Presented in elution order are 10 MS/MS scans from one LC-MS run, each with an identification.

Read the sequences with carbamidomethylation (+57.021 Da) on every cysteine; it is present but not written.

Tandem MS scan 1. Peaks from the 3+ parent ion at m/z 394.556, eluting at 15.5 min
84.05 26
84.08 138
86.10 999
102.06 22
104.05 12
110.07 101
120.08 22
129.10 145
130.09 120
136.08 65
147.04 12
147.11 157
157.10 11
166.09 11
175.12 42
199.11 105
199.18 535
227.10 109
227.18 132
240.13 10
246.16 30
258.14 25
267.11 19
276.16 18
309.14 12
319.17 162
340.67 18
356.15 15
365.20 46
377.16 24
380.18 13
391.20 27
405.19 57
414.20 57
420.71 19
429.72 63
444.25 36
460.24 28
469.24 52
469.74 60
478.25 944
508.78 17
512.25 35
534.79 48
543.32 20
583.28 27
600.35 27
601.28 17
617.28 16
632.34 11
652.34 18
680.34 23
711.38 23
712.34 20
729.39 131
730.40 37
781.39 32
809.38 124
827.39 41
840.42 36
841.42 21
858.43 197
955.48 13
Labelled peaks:
y1 +K	147.11
y2 +E	276.16
y4 +PA	444.25
y5 +R	600.35
y6 +E	729.39
y6²⁺	365.20
y7 +E	858.43
y7²⁺	429.72
y8 +P	955.48
y8²⁺	478.25
y8³⁺	319.17
y9²⁺ +L	534.79
b2 +IL	227.18
y1-H2O	129.10
y1-NH3	130.09
y2-H2O	258.14
y6-H2O	711.38
y7-H2O	840.42
y7-H2O²⁺	420.71
y8-H2O²⁺	469.24
y8-NH3²⁺	469.74
a2	199.18
PE-CO internal	199.11
PE internal	227.10
PEE internal	356.15
PEER internal	512.25
PEERPA internal	680.34
imm. E-H2O	84.05
imm. K-NH3	84.08
imm. L/I	86.10
imm. E	102.06
y6 13C	730.40
y7-H2O 13C	841.42
Shortlist:
1. ILPEERPAEK - high, 99%

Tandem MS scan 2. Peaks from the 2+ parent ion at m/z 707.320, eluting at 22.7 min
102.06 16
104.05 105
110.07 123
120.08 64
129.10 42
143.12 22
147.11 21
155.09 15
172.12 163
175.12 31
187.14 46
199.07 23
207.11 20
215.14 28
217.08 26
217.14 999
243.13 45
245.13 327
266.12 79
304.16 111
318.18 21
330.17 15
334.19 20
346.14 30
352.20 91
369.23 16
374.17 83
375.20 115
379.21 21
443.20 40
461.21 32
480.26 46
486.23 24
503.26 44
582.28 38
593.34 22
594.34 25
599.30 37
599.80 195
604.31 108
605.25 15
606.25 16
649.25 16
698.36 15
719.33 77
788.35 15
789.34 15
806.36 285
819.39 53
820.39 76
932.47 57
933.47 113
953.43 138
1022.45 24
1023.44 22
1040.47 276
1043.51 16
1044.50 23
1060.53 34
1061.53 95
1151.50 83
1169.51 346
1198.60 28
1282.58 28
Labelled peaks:
y1 +K	147.11
y3 +GN	318.18
y4 +G	375.20
y5 +Q	503.26
y6 +T	604.31
y7 +D	719.33
y8 +S	806.36
y9 +F	953.43
y10 +S	1040.47
y11 +E	1169.51
y12 +I	1282.58
b2 +MI	245.13
b3 +E	374.17
b4 +S	461.21
y1-H2O	129.10
y5-NH3	486.23
y8-H2O	788.35
y8-NH3	789.34
y10-NH3	1023.44
y11-H2O	1151.50
b4-H2O	443.20
a2	217.14
ES-H2O internal	199.07
ES internal	217.08
IE internal	243.13
IES internal	330.17
imm. E	102.06
imm. M	104.05
imm. F	120.08
Shortlist:
1. MIESFSDTQGGNK - high, 99%
Likely interfering peptide: TIHQILTGEDER, 2+, precursor 706.36. Ions: y1 175.12, b2 215.14, y2 304.16, b3 352.20, b4 480.26, b5 593.34, y5 605.25, y7 819.39, y8 932.47, y9 1060.53

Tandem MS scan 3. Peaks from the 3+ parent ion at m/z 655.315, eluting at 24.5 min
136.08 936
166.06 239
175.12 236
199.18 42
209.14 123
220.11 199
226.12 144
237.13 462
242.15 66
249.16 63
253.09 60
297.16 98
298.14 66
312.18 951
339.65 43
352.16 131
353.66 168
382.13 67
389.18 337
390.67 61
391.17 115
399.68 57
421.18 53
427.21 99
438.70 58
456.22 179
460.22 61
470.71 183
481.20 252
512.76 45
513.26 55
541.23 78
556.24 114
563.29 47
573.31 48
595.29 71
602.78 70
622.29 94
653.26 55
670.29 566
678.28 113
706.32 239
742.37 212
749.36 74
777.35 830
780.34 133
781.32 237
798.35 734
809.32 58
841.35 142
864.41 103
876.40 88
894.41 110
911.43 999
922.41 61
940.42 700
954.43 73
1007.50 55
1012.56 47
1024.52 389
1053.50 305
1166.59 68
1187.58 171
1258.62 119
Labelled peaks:
y1 +R	175.12
y2 +H	312.18
y3 +D	427.21
y4 +E	556.24
y5 +N	670.29
y6 +Q	798.35
y6²⁺	399.68
y7 +L	911.43
y7²⁺	456.22
y8 +I	1024.52
y8²⁺	512.76
y9 +Y	1187.58
y10 +A	1258.62
y12²⁺ +PQ	742.37
y14²⁺ +DE	864.41
y15³⁺ +H	622.29
b2 +VH	237.13
b3 +D	352.16
b4 +E	481.20
b6 +PQ	706.32
b6²⁺	353.66
b7 +A	777.35
b7²⁺	389.18
b8 +Y	940.42
b8²⁺	470.71
b9 +I	1053.50
b10 +L	1166.59
y5-NH3	653.26
y6-H2O	780.34
y6-NH3	781.32
y6-H2O²⁺	390.67
y6-NH3²⁺	391.17
y7-NH3	894.41
y8-NH3	1007.50
b8-H2O	922.41
a2	209.14
a7	749.36
PQ internal	226.12
LQ internal	242.15
HD internal	253.09
PQA internal	297.16
HDE internal	382.13
PQAY internal	460.22
PQAYI internal	573.31
imm. Y	136.08
y8²⁺ 13C	513.26
Shortlist:
1. VHDEPQAYILQNEDHR - high, 99%

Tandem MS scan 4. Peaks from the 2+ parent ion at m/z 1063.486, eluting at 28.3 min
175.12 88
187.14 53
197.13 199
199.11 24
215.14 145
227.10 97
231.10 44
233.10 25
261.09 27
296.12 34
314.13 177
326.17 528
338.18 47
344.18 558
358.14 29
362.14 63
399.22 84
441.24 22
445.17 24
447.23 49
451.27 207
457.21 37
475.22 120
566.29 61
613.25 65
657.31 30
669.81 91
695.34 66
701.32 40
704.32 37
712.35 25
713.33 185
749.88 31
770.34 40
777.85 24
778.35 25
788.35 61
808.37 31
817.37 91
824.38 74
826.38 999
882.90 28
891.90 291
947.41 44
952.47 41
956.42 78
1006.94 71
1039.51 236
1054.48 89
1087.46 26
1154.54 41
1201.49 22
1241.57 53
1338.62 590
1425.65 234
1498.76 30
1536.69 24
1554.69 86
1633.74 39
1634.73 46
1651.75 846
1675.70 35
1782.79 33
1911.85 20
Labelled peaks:
y1 +R	175.12
y2 +Y	338.18
y3 +L	451.27
y4 +D	566.29
y5 +E	695.34
y6 +E	824.38
y7 +K	952.47
y8 +S	1039.51
y9 +D	1154.54
y10 +S	1241.57
y11 +P	1338.62
y11²⁺	669.81
y12 +S	1425.65
y12²⁺	713.33
y13 +E	1554.69
y13²⁺	777.85
y14 +P	1651.75
y14²⁺	826.38
y15 +M	1782.79
y15²⁺	891.90
y16²⁺ +E	956.42
y17²⁺ +T	1006.94
b2 +LT	215.14
b3 +E	344.18
b4 +M	475.22
b6 +PE	701.32
b7 +S	788.35
b10 +PSD	1087.46
b15	1675.70
y12-H2O²⁺	704.32
y13-H2O	1536.69
y14-H2O	1633.74
y14-NH3	1634.73
y14-H2O²⁺	817.37
y15-H2O²⁺	882.90
y16-H2O²⁺	947.41
b2-H2O	197.13
b3-H2O	326.17
b4-H2O	457.21
b7-H2O	770.34
a2	187.14
a4	447.23
precursor-H2O²⁺	1054.48
PE-CO internal	199.11
PE internal	227.10
TE internal	231.10
EM-CO internal	233.10
EM internal	261.09
PES-H2O internal	296.12
PES internal	314.13
EMP internal	358.14
TEM internal	362.14
MPES internal	445.17
PESPSD internal	613.25
y13²⁺ 13C	778.35
Shortlist:
1. LTEMPESPSDSKEEDLYR - high, 99%

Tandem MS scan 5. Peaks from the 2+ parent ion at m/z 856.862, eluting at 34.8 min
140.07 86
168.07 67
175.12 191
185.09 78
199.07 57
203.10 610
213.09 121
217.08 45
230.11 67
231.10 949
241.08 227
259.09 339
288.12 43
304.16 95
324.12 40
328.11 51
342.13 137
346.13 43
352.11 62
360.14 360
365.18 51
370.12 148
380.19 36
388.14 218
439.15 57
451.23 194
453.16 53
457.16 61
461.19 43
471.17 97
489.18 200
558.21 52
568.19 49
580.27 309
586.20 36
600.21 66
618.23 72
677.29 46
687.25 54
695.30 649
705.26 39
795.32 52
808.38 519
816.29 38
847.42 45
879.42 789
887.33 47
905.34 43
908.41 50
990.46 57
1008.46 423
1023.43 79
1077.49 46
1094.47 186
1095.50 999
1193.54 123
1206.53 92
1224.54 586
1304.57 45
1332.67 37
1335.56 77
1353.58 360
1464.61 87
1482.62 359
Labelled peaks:
y1 +R	175.12
y2 +E	304.16
y3 +F	451.23
y4 +E	580.27
y5 +D	695.30
y6 +I	808.38
y7 +A	879.42
y8 +E	1008.46
y9 +S	1095.50
y10 +E	1224.54
y11 +E	1353.58
y11²⁺	677.29
y12 +E	1482.62
b2 +TE	231.10
b3 +E	360.14
b4 +E	489.18
b5 +E	618.23
b6 +S	705.26
b8 +EA	905.34
y9-H2O	1077.49
y10-H2O	1206.53
y11-H2O	1335.56
y12-H2O	1464.61
b2-H2O	213.09
b3-H2O	342.13
b4-H2O	471.17
b5-H2O	600.21
b6-H2O	687.25
b7-H2O	816.29
b8-H2O	887.33
a2	203.10
a4	461.19
ES-H2O internal	199.07
ES internal	217.08
EE-H2O internal	241.08
EE internal	259.09
SEA internal	288.12
EES-H2O internal	328.11
EES internal	346.13
EEE-H2O internal	370.12
EEE internal	388.14
Shortlist:
1. TEEEESEAIDEFER - high, 99%
Likely interfering peptide: TAGYQVADLSDDEMAK, 2+, precursor 857.39. Ions: b3 230.11, y7 795.32, y8 908.41, y9 1023.43, y10 1094.47, y11 1193.54

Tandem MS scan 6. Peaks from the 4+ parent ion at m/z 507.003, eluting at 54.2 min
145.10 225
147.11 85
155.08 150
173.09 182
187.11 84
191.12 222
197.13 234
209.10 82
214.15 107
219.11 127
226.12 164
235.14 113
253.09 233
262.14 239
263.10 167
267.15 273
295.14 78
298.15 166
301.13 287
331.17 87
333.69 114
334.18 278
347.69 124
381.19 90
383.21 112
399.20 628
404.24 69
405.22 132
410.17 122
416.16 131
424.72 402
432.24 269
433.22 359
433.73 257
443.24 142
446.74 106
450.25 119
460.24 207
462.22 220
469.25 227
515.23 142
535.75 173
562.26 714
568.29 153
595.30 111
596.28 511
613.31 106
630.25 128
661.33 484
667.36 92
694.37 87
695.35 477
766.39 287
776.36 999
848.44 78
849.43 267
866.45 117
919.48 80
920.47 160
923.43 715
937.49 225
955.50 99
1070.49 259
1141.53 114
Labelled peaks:
y1 +K	147.11
y2 +D	262.14
y3 +H	399.20
y4 +Y	562.26
y5 +V	661.33
y5²⁺	331.17
y6 +D	776.36
y7 +F	923.43
y7²⁺	462.22
y8 +F	1070.49
y8²⁺	535.75
y9 +A	1141.53
b4	450.25
b5 +Y	613.31
b9	955.50
y3-H2O	381.19
b4-H2O	432.24
b4-NH3	433.22
b5-NH3	596.28
b5-H2O²⁺	298.15
b6-H2O	694.37
b6-NH3	695.35
b6-H2O²⁺	347.69
b7-NH3	766.39
b7-H2O²⁺	383.21
b8-H2O	866.45
b8-H2O²⁺	433.73
b9-H2O	937.49
b9-H2O²⁺	469.25
a2	214.15
AT-CO internal	145.10
AT-H2O internal	155.08
AT internal	173.09
AF-CO internal	191.12
AH internal	209.10
AF internal	219.11
HD internal	253.09
FD internal	263.10
FF-CO internal	267.15
FF internal	295.14
HY internal	301.13
FFD internal	410.17
YHD internal	416.16
DVYH internal	515.23
Shortlist:
1. QLAHYVATAFFDVYHDK - high, 99%

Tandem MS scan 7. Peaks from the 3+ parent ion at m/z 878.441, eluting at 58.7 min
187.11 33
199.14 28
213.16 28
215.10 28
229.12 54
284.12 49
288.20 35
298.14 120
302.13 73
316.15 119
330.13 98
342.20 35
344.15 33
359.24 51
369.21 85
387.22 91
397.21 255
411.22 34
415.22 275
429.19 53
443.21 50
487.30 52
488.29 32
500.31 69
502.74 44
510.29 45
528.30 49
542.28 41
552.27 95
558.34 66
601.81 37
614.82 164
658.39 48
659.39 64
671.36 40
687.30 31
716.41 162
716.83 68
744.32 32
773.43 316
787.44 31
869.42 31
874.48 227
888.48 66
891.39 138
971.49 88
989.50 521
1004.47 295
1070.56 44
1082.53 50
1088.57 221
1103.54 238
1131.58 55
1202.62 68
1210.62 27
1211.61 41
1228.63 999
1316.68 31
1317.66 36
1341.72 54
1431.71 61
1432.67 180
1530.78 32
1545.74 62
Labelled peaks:
y2 +IR	288.20
y3 +A	359.24
y4 +Q	487.30
y5 +A	558.34
y7 +GT	716.41
y8 +G	773.43
y9 +T	874.48
y10 +D	989.50
y11 +V	1088.57
y13 +DL	1316.68
y14 +D	1431.71
y15 +V	1530.78
b7	687.30
b8 +G	744.32
b9 +F	891.39
b10 +I	1004.47
b10²⁺	502.74
b11 +V	1103.54
b11²⁺	552.27
b12²⁺ +V	601.81
b14 +DD	1432.67
b14²⁺	716.83
b15 +L	1545.74
y10-H2O	971.49
y11-H2O	1070.56
VD-CO internal	187.11
VV internal	199.14
IV internal	213.16
VD internal	215.10
VDD internal	330.13
DDL internal	344.15
VDDL internal	443.21
Shortlist:
1. KAEGDGEGFIVVDDLVDTGGTAQAIR - high, 99%
Likely interfering peptide: LDSVIPGWTEGLQNVK, 2+, precursor 878.47. Ions: b2 229.12, b3 316.15, b4 415.22, y4 488.29, b5 528.30, y6 658.39, y7 787.44, y8 888.48, y10 1131.58, y11 1228.63, y12 1341.72

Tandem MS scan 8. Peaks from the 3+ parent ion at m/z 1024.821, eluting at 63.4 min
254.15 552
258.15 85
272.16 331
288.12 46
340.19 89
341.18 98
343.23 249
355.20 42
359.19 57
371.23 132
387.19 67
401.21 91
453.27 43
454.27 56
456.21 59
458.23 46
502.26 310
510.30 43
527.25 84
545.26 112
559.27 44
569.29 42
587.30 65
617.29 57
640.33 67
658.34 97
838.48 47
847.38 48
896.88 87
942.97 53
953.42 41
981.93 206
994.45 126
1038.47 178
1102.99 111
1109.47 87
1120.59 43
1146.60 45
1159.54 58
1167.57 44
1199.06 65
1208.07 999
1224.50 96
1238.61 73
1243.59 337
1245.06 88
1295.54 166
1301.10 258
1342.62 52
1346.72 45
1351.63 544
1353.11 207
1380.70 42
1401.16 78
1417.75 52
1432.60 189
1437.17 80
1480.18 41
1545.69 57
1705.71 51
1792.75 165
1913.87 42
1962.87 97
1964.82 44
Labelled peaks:
y3 +PER	401.21
y4 +T	502.26
y5 +D	617.29
y7 +TE	847.38
y8 +F	994.45
y9 +D	1109.47
y10 +D	1224.50
y11 +A	1295.54
y12 +H	1432.60
y13 +L	1545.69
y14 +C	1705.71
y15 +S	1792.75
y15²⁺	896.88
y16²⁺ +I	953.42
y17 +G	1962.87
y17²⁺	981.93
y18²⁺ +L	1038.47
y19²⁺ +E	1102.99
y20²⁺ +L	1159.54
y21²⁺ +P	1208.07
y22²⁺ +A	1243.59
y23²⁺ +D	1301.10
y24²⁺ +T	1351.63
y25²⁺ +V	1401.16
y27²⁺ +SA	1480.18
b3 +ISA	272.16
b4 +V	371.23
b6 +TD	587.30
b7 +A	658.34
y21-H2O²⁺	1199.06
y24-H2O²⁺	1342.62
b3-H2O	254.15
b5-H2O	454.27
b6-H2O	569.29
b7-H2O	640.33
a4	343.23
SAV internal	258.15
TDA internal	288.12
PLE internal	340.19
SAVT internal	359.19
AVTD internal	387.19
PLEL internal	453.27
PLELG internal	510.30
Shortlist:
1. ISAVTDAPLELGISCLHADDFTEDTPER - high, 99%

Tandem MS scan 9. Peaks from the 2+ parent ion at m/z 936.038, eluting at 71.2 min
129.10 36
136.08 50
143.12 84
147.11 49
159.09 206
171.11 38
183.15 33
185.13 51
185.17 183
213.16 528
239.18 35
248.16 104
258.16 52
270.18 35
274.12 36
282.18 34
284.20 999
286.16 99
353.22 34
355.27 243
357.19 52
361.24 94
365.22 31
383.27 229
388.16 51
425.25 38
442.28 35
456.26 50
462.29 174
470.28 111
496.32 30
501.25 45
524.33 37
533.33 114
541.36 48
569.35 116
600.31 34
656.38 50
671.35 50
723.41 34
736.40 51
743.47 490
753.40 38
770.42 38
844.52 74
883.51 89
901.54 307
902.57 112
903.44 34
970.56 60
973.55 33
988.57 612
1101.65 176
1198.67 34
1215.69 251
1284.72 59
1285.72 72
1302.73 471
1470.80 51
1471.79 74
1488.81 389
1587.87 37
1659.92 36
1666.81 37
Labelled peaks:
y1 +K	147.11
y2 +T	248.16
y3 +L	361.24
y4 +T	462.29
y5 +A	533.33
y7 +PL	743.47
y8 +T	844.52
y9 +G	901.54
y10 +S	988.57
y11 +L	1101.65
y12 +N	1215.69
y13 +S	1302.73
y14 +W	1488.81
y15 +V	1587.87
b2 +VL	213.16
b3 +A	284.20
b4 +V	383.27
b5 +W	569.35
b6 +S	656.38
b7 +N	770.42
b8 +L	883.51
y1-H2O	129.10
y12-NH3	1198.67
y13-H2O	1284.72
y14-H2O	1470.80
y14-NH3	1471.79
y14-NH3²⁺	736.40
b7-NH3	753.40
a2	185.17
a4	355.27
a5	541.36
AV-CO internal	143.12
AV internal	171.11
LA internal	185.13
VW-CO internal	258.16
WS internal	274.12
PLA internal	282.18
VW internal	286.16
AVW internal	357.19
WSN internal	388.16
LAVW internal	470.28
PLATL internal	496.32
WSNL internal	501.25
imm. W	159.09
y13-H2O 13C	1285.72
Shortlist:
1. VLAVWSNLSGTPLATLTK - high, 99%

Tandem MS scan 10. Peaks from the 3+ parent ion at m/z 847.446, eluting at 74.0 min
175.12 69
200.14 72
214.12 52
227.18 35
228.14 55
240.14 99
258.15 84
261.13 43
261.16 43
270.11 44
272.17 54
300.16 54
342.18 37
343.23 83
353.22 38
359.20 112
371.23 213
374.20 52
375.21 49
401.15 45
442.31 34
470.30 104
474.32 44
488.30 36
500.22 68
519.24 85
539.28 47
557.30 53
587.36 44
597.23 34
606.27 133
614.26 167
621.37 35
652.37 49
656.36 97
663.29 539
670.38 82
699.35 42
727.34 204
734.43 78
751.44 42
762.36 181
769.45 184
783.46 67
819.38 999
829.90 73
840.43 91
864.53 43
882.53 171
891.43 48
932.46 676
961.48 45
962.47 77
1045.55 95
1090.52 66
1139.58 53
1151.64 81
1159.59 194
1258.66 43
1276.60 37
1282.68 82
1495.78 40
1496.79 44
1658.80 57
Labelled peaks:
y3 +PSR	359.20
y4 +C	519.24
y5 +S	606.27
y6 +G	663.29
y7 +V	762.36
y8 +G	819.38
y9 +I	932.46
y10 +I	1045.55
y11 +N	1159.59
y12 +V	1258.66
y16	1658.80
y16²⁺	829.90
b3 +VSA	258.15
b4 +L	371.23
b5 +V	470.30
b7 +GE	656.36
b8 +I	769.45
b9 +L	882.53
b12 +PDG	1151.64
b13 +M	1282.68
b15 +VN	1495.78
b4-H2O	353.22
b8-H2O	751.44
b9-H2O	864.53
a4	343.23
a5	442.31
NI-CO internal	200.14
VN internal	214.12
IL internal	227.18
NI internal	228.14
PDG internal	270.11
SAL internal	272.17
GEI internal	300.16
PDGM internal	401.15
PDGMV internal	500.22
PDGMVN internal	614.26
b15 13C	1496.79
Shortlist:
1. VSALVGEILPDGMVNIIGVGSCPSR - high, 99%

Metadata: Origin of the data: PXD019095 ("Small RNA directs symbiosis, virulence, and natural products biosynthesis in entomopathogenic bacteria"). In terms of species, the sample is from Photorhabdus laumondii. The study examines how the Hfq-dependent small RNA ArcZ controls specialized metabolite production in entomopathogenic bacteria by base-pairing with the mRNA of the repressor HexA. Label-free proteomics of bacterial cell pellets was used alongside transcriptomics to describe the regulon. Enzymatic digestion was performed using trypsin. Analysis was carried out on Q Exactive.